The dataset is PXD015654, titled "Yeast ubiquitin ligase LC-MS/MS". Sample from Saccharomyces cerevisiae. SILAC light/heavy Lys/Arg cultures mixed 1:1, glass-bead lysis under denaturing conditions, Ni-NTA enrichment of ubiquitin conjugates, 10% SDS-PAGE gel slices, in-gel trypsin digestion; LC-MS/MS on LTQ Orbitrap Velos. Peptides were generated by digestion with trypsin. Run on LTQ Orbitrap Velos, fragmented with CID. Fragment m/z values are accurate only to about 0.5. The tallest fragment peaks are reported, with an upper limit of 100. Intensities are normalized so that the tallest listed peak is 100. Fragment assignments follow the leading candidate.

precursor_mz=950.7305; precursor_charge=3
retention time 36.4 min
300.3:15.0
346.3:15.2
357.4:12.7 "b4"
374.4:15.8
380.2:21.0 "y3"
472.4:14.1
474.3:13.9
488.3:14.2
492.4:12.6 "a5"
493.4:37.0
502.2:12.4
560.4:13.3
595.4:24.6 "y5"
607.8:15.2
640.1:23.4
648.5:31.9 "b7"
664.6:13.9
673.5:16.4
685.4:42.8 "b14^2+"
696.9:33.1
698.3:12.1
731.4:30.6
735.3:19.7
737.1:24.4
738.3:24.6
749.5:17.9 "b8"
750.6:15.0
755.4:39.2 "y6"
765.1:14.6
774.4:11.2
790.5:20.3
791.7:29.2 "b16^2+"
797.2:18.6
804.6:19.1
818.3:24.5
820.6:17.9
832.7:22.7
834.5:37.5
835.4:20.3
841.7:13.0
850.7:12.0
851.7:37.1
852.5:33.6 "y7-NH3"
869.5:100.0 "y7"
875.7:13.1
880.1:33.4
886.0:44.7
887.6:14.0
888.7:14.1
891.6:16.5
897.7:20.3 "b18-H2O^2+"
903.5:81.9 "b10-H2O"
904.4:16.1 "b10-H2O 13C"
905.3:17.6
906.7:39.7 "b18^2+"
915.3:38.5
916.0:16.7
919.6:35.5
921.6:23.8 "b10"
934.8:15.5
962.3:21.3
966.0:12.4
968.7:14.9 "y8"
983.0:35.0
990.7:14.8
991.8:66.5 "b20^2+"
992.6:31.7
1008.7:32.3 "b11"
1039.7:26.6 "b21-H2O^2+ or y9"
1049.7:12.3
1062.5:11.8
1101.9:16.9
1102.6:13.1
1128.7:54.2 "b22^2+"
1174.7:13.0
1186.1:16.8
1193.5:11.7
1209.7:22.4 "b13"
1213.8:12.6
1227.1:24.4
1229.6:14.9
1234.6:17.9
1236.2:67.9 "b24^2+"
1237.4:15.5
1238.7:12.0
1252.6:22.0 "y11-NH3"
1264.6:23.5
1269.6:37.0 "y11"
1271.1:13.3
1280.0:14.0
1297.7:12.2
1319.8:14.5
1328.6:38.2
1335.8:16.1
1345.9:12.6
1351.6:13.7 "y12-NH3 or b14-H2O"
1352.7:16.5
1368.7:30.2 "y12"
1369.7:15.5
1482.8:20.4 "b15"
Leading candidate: SPTAYGATTASSNC[Carbamidomethyl]IVDDAVNC[Carbamidomethyl]NTSNC[Carbamidomethyl]
Estimated probability: 90%
Also possible: none in contention
PTMs: carbamidomethylation on C14, carbamidomethylation on C22 and carbamidomethylation on C27; Chemical formula: C111H176N34O48S3; Intensity explained: 41%; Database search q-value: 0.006; Source protein: Vacuolar zinc transporter ZRC1 (ZRC1, P20107); Protein positions: 415-441; Precursor neutral mass: 2849.170 Da; Termini: one end was not made by the enzyme